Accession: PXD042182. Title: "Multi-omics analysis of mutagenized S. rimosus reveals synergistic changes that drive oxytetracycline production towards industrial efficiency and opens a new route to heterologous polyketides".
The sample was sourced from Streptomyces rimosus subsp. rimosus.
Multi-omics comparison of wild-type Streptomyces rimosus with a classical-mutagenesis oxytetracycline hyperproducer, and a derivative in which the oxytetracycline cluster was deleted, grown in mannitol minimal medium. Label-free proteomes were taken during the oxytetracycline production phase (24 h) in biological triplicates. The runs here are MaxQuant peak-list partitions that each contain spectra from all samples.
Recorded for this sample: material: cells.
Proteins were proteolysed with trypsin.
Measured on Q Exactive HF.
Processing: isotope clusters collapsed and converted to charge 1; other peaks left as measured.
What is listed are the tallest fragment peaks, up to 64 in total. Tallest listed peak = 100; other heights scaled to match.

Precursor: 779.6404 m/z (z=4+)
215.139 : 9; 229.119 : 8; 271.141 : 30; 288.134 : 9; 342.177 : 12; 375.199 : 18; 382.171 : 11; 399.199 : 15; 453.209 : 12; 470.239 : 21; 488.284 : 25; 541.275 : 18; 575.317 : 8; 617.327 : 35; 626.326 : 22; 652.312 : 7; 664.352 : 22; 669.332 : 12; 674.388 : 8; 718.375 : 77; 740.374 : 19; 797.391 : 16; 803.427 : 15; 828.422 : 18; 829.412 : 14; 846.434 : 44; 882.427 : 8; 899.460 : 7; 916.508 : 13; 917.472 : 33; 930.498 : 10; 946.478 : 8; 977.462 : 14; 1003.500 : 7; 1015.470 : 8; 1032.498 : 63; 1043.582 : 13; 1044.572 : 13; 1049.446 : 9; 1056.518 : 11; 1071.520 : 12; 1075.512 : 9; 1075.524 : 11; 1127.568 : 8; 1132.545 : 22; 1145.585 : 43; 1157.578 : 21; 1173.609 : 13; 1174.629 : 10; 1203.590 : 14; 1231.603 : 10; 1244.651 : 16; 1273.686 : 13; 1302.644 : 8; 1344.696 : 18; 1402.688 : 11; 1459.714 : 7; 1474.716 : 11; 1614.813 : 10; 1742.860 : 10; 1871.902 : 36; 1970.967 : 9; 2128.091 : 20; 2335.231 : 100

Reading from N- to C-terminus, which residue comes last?
R, arginine.

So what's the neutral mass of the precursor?
With 1.00728 as the proton mass, (m/z − 1.00728) × 4 = 3114.532 Da.

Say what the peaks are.
  718.38 y6
  1032.50 y9
  846.43 y7
  1145.59 y10
  1871.90 b19
  617.33 y5
  917.47 y8
  271.14 b3
  488.28 y4
  470.24 b5
  740.37 b8
  375.20 y3
  828.42 y7-H2O
  541.28 b6
  1244.65 y11
  797.39 b9
  399.20 b4
  829.41 y7-NH3
  453.21 b5-NH3
  342.18 int AQAA
  669.33 b7
  382.17 b4-NH3
  1742.86 b18
  1614.81 b17
  1970.97 b20
  229.12 int EV
  1127.57 y10-H2O
  1015.47 y9-NH3
  899.46 y8-H2O
  652.31 b7-NH3

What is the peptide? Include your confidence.
* AQAQAAQAGPLAEAHAQQEVLDAQTELAER	high, 99%